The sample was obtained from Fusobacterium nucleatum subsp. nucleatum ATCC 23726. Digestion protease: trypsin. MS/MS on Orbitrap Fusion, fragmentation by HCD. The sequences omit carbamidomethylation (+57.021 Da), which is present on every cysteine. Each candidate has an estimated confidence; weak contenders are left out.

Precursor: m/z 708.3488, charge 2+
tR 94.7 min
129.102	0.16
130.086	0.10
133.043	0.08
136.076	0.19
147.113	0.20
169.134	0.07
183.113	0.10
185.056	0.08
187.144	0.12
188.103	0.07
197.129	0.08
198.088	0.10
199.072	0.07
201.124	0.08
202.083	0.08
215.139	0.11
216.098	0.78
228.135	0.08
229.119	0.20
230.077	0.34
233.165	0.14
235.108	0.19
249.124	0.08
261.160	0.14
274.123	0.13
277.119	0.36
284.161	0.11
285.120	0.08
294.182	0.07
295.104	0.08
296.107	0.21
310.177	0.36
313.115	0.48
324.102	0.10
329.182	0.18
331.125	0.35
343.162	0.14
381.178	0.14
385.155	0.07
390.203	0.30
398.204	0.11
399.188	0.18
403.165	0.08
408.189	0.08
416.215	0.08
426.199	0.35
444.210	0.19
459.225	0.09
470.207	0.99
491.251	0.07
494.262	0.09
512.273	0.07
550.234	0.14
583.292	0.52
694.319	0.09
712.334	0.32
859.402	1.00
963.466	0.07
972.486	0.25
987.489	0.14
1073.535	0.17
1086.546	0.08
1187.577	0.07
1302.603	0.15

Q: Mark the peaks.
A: 147.113 is y1 +K | 310.177 is y2 +Y | 470.207 is y3 +C | 583.292 is y4 +I | 712.334 is y5 +E | 859.402 is y6 +F | 972.486 is y7 +I | 1073.535 is y8 +T | 1187.577 is y9 +N | 1302.603 is y10 +N(deam) | 229.119 is b2 +IN(deam) | 343.162 is b3 +N | 444.210 is b4 +T | 129.102 is y1-H2O | 130.086 is y1-NH3 | 694.319 is y5-H2O | 426.199 is b4-H2O | 201.124 is a2 | 416.215 is a4 | 187.144 is internal TI-CO | 188.103 is internal NT-CO | 197.129 is internal TI-H2O | 198.088 is internal NT-H2O | 202.083 is internal N(deam)N-CO | 215.139 is internal TI | 216.098 is internal NT | 230.077 is internal N(deam)N | 233.165 is internal IF-CO | 249.124 is internal FE-CO | 261.160 is internal IF | 274.123 is internal IC | 277.119 is internal FE | 296.107 is internal CY-CO | 313.115 is internal N(deam)NT-H2O | 324.102 is internal CY | 329.182 is internal NTI | 331.125 is internal N(deam)NT | 385.155 is internal EIC-H2O | 390.203 is internal IFE | 403.165 is internal EIC | 491.251 is internal TIFE | 550.234 is internal FEIC | 133.043 is immonium C(cam) | 136.076 is immonium Y

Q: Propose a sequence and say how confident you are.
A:
- IN(deam)NTIFEICYK (99%)

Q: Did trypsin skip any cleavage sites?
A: Missed cleavages: none.

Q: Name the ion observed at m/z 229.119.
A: The ion observed at m/z 229.119 is b2. It represents the first 2 residues (IN), charge 1+.

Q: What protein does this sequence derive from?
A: Phosphoribosylaminoimidazole-succinocarboxamide synthase (purC, D5RA30), residues 113 to 123.